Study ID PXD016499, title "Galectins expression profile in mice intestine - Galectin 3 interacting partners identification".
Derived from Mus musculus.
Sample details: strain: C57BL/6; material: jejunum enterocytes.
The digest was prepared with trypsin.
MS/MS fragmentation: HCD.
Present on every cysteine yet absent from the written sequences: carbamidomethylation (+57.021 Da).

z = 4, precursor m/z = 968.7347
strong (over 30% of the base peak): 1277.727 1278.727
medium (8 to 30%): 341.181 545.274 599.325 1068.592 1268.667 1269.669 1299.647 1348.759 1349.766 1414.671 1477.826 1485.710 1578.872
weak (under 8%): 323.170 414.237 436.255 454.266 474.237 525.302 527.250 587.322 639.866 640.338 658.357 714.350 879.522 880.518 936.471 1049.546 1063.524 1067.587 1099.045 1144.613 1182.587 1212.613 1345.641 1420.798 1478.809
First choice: GIPFPVGMYSPESLSLAENTSNVRDDDIFIVTYPK (tentative, 60%)
Measured neutral mass: 3870.910 Da
What each peak is:
* 1099.045 = y19^2+
* 1063.524 = y18^2+
Likely also present: LMITGAAPISTPVLTFFR (2+, m/z 968.04): b6 587.322, b7 658.357, y9 1067.587, y11 1277.727, y12 1348.759